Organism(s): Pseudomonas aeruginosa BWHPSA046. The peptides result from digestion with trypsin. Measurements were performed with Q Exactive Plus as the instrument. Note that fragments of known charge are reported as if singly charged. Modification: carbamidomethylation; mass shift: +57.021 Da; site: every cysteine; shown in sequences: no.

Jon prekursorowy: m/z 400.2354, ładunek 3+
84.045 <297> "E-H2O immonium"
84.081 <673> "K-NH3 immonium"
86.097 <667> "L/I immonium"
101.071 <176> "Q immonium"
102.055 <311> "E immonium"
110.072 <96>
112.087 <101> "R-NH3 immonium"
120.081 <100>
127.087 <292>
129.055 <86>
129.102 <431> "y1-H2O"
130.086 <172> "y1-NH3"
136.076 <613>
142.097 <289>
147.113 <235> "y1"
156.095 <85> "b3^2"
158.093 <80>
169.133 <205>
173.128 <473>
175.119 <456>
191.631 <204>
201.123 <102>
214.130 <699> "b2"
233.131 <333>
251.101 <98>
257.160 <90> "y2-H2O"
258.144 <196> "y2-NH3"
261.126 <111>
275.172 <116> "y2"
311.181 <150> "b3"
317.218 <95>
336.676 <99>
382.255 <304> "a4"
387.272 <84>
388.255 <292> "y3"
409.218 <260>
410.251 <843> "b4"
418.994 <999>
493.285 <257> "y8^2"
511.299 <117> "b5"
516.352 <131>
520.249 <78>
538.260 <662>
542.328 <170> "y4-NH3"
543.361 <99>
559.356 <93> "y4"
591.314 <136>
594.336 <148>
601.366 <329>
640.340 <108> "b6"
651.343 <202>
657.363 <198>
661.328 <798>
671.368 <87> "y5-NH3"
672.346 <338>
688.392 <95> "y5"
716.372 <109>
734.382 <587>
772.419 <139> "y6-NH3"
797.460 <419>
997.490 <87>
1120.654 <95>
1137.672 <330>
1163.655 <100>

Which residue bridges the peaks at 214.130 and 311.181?
The gap equals 97.051 and corresponds to proline (P), which has a residue mass of 97.053.

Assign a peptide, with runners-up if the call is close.
1. RGPVTEK[Carbamyl]LQK, probability 0.90